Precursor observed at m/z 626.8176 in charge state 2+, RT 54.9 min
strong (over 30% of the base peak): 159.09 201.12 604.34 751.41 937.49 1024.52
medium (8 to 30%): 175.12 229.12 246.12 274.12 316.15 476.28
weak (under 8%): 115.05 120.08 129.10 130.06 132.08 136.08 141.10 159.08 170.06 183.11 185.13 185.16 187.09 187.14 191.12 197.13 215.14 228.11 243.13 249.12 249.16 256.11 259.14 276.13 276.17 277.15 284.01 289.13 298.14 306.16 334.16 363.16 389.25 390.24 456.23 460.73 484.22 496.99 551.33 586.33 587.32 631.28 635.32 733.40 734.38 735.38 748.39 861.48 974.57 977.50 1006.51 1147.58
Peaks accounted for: {"y(1)": 175.12, "y(2)": 276.17, "y(3)": 389.25, "y(4)": 476.28, "y(5)": 604.34, "y(6)": 751.41, "y(7)": 937.49, "y(8)": 1024.52, "b(2)": 229.12, "b(3)": 316.15, "y(2)-NH3": 259.14, "y(5)-H2O": 586.33, "y(5)-NH3": 587.32, "y(6)-H2O": 733.40, "y(6)-NH3": 734.38, "y(7)-NH3++": 460.73, "y(8)-H2O": 1006.51, "b(3)-H2O": 298.14, "b(4)-H2O": 484.22, "a(2)": 201.12, "internal-IT-CO": 187.14, "internal-IT-H2O": 197.13, "internal-IT": 215.14, "internal-SW-CO": 246.12, "internal-SW-H2O": 256.11, "internal-SW": 274.12, "internal-FQ": 276.13, "internal-WF-CO": 306.16, "internal-WF": 334.16, "internal-FQS": 363.16, "imm. F": 120.08, "imm. W": 159.09}
Call: DLSWFQSITR
How sure: near certain
Modified residues: none
Chemical formula: C57H85N15O17
Explained intensity: 87%
Cleavages seen: 8 of 9
Protein: 2-Hydroxyacid oxidase 2 (HAO2, Q9NYQ3)
Residues: 207-216
Protein's organism: Homo sapiens
Order taken from the database: D1-L2

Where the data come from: The sample comes from Homo sapiens. Precursor fragmentation: HCD.